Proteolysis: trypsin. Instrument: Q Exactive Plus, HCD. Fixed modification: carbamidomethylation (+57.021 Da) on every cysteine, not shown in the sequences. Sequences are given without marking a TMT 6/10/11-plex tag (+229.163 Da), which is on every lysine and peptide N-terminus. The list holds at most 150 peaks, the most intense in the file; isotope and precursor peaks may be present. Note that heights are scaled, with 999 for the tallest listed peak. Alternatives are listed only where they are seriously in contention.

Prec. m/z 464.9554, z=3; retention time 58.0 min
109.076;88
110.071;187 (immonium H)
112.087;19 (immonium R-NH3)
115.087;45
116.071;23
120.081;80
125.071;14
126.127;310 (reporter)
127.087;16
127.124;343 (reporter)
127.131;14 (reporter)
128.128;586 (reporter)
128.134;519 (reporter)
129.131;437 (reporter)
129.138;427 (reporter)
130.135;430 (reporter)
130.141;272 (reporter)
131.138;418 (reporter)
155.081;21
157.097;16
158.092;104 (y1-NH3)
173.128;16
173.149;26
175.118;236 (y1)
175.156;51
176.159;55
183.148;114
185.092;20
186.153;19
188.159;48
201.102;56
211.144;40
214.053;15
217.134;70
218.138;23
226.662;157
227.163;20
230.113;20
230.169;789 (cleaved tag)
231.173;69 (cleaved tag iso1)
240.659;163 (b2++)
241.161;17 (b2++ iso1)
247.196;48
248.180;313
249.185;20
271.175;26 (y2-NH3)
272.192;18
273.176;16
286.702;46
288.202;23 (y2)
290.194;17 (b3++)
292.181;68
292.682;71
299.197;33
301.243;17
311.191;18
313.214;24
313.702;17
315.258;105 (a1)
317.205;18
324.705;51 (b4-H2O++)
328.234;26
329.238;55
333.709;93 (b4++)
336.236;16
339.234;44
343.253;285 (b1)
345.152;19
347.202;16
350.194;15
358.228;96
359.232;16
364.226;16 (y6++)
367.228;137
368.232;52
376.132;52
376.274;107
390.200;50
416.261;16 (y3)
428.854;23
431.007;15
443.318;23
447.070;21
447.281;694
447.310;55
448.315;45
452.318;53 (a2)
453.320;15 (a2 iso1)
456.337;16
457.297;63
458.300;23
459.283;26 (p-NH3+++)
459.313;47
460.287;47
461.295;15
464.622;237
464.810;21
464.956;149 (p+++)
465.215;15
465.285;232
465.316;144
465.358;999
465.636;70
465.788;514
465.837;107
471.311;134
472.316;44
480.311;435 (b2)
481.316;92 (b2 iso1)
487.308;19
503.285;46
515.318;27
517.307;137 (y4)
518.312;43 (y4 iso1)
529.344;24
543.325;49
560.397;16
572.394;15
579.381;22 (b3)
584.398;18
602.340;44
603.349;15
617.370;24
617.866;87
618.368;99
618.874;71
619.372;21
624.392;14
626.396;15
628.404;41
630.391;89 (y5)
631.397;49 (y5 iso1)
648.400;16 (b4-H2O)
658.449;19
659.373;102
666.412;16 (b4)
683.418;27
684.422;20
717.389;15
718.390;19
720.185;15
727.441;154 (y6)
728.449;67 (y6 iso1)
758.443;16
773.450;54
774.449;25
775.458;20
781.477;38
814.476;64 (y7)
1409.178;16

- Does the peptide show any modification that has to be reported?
  No, none.

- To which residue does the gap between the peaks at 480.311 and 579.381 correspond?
  The two peaks differ by 99.070; this matches valine (V), residue mass 99.068.

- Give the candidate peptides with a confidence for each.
  LHVSPLTQIR - 0.99

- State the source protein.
  Peptidylprolyl isomerase domain and WD repeat-containing protein 1 (Ppwd1, Q8CEC6), residues 221 to 230.

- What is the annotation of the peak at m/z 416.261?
  What appears at m/z 416.261 is y3, namely the last 3 residues (QIR), charge 1+.